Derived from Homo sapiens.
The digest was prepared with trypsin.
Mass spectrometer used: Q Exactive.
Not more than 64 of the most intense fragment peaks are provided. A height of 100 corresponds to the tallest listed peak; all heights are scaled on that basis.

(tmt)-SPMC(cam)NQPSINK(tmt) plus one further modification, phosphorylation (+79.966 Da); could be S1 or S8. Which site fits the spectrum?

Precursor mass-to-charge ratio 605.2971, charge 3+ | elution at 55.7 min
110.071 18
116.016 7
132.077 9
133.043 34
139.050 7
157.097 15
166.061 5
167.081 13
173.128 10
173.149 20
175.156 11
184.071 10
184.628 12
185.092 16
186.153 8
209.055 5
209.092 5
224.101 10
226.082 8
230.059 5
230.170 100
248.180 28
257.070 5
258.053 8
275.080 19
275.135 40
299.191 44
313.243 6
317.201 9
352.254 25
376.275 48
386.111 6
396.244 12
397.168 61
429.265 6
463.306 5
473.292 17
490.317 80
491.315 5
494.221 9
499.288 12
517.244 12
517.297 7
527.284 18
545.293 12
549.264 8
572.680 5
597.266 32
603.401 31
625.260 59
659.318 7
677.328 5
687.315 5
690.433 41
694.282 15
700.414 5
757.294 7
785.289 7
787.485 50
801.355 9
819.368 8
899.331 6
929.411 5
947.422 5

Modification site S1, peptide (tmt)-S(ph)PMC(cam)NQPSINK(tmt). b_1 at 397.168, b_3 at 625.260 and y_5 at 787.485 can be matched with the modification on S1, but not with it on S8.

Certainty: confident
Fragment matches: y_1 (376.28); y_2 (490.32); y_3 (603.40); y_4 (690.43); y_5 (787.49); b_1 (397.17); b_2 (494.22); b_3 (625.26); b_4 (785.29); b_5 (899.33); y_2-NH3 (473.29); b_2-H3PO4 (396.24); b_3-H3PO4 (527.28); b_4-H3PO4 (687.32); b_5-H3PO4 (801.36); b_6-H3PO4 (929.41); a_3 (597.27); a_4 (757.29); PS-CO internal (157.10); PS-H2O internal (167.08); PS internal (185.09); C(cam)N internal (275.08); imm(C(cam)) (133.04); tag ion (230.17)